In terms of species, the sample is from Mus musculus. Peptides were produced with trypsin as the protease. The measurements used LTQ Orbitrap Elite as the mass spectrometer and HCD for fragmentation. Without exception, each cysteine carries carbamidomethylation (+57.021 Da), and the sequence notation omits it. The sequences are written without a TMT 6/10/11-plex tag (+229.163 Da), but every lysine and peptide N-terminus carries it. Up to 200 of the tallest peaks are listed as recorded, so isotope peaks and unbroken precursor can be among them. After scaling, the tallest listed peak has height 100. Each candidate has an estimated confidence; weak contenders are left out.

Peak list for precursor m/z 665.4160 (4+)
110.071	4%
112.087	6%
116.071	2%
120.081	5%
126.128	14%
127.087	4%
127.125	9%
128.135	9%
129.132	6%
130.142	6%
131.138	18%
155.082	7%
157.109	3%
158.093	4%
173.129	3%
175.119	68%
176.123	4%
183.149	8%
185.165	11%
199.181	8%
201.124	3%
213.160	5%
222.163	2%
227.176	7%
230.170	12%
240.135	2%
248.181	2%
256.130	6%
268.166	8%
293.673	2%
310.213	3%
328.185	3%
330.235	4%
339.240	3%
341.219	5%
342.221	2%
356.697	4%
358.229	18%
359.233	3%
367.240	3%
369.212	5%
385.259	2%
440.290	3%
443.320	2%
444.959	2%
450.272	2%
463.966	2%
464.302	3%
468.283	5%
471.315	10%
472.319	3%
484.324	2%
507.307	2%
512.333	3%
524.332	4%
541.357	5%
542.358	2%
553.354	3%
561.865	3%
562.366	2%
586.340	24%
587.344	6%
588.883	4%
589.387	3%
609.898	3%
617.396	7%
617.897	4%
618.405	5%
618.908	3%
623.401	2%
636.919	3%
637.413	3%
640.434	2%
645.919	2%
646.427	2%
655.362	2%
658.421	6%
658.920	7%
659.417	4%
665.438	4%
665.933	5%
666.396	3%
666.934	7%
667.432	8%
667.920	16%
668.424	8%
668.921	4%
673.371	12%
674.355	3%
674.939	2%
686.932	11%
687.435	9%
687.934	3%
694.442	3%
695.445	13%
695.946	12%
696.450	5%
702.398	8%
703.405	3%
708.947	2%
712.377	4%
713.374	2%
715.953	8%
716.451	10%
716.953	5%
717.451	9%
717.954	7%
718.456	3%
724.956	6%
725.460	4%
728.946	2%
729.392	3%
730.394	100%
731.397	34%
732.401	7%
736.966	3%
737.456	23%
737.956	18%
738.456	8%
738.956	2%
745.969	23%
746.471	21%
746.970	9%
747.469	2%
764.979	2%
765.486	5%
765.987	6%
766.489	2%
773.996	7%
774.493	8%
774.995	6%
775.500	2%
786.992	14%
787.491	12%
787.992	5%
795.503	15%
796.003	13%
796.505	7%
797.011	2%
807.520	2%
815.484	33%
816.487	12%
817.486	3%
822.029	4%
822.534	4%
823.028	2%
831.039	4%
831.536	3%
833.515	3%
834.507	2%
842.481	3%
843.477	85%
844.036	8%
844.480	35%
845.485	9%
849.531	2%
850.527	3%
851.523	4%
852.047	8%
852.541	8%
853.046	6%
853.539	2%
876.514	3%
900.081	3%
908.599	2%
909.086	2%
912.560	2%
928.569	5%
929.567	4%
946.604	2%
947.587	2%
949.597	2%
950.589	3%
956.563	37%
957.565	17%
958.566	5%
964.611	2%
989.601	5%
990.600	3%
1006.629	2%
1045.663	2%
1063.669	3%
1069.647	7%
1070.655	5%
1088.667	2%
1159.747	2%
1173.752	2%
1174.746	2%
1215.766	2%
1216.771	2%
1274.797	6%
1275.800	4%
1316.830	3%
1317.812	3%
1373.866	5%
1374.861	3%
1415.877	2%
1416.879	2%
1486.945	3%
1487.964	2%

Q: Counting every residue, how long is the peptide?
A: Residue count: 22.

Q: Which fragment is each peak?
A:
y1: 175.119
y4: 541.357
y8 2+: 512.333
y9 2+: 561.865
y11 3+: 444.959
y12 2+: 695.445
y12 3+: 463.966
y13 2+: 745.969
y14 2+: 795.503
y15 2+: 852.047
b1: 358.229
b2: 471.315
b3: 586.340
b4: 673.371
b5: 730.394
b6: 843.477
b7: 956.563
b8: 1069.647
y1-H2O: 157.109
y1-NH3: 158.093
y4-NH3: 524.332
y5-NH3: 623.401
y8-NH3: 1006.629
y9-NH3 2+: 553.354
y10-NH3 2+: 609.898
y11-NH3 2+: 658.421
y12-NH3 2+: 686.932
y13-H2O 2+: 736.966
y13-NH3 2+: 737.456
y14-NH3 2+: 786.992
y16-NH3 2+: 900.081
b4-H2O: 655.362
a1: 330.235
a2: 443.320
a5: 702.398
a6: 815.484
a7: 928.569
int. GP-CO: 127.087
int. GP: 155.082
int. VT-CO: 173.129
int. LV-CO: 185.165
int. LL-CO: 199.181
int. VT: 201.124
int. LV: 213.160
int. LL: 227.176
int. TGP: 256.130
int. GPL: 268.166
int. PLV: 310.213
int. TGPL: 369.212
int. LVIN: 440.290
R-NH3 immonium: 112.087
intact tag: 230.170
reporter ion: 126.128
reporter ion: 127.125
reporter ion: 128.135
reporter ion: 129.132
reporter ion: 130.142
reporter ion: 131.138
y1 M+1: 176.123
b1 M+1: 359.233
y12 3+ M+1: 464.302
b2 M+1: 472.319
y4 M+1: 542.358
y9 2+ M+1: 562.366
b3 M+1: 587.344
y11-NH3 2+ M+1: 658.920
y11-NH3 2+ M+2: 659.417
y12-NH3 2+ M+1: 687.435
y12-NH3 2+ M+2: 687.934
y12 2+ M+1: 695.946
y12 2+ M+2: 696.450
a5 M+1: 703.405
b5 M+1: 731.397
b5 M+2: 732.401
y13-NH3 2+ M+1: 737.956
y13-NH3 2+ M+2: 738.456
y13-NH3 2+ M+3: 738.956
y13 2+ M+1: 746.471
y13 2+ M+2: 746.970
y13 2+ M+3: 747.469
y14-NH3 2+ M+1: 787.491
y14-NH3 2+ M+2: 787.992
y14 2+ M+1: 796.003
y14 2+ M+2: 796.505
y14 2+ M+3: 797.011
a6 M+1: 816.487
a6 M+2: 817.486
b6 M+1: 844.480
b6 M+2: 845.485
y15 2+ M+1: 852.541
y15 2+ M+2: 853.046
a7 M+1: 929.567
b7 M+1: 957.565
b7 M+2: 958.566
b8 M+1: 1070.655

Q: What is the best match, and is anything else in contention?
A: QLDSGLLLVTGPLVINRVPLRR
Confidence: confident, 99%

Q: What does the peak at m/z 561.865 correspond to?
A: Peak m/z 561.865 -> y9 2+: the last 9 residues (VINRVPLRR), charge 2+.

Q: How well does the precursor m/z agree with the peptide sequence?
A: Taking 665.4141 as the calculated m/z, the error equals +2.9 ppm.